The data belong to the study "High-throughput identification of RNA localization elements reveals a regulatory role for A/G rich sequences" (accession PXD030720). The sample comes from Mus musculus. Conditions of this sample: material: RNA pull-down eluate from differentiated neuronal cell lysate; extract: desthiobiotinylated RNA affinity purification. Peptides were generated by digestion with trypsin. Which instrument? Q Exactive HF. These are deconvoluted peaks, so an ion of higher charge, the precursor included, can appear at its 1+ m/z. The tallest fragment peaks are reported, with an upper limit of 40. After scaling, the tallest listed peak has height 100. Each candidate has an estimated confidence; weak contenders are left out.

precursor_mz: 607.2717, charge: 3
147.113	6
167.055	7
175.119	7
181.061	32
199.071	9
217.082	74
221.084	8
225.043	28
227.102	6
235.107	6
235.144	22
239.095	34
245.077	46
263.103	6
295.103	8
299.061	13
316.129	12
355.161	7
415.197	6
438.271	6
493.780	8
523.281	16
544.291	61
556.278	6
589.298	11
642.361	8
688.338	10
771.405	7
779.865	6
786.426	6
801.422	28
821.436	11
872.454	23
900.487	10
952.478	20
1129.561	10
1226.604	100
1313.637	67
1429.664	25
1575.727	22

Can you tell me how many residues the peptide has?
Residues: 15.

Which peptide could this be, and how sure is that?
DEFDSPEQTEGFYKK, confident

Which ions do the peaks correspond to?
147.113  y1
217.082  a2
227.102  int. PE
235.107  int. FD-CO
245.077  b2
263.103  int. FD
355.161  int. PEQ
438.271  y3
556.278  y9-H2O++
642.361  y5
771.405  y6
872.454  y7
1129.561  y9
1226.604  y10
1313.637  y11
1575.727  y13

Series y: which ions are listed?
y1, y3, y5, y6, y7, y9, y10, y11 and y13.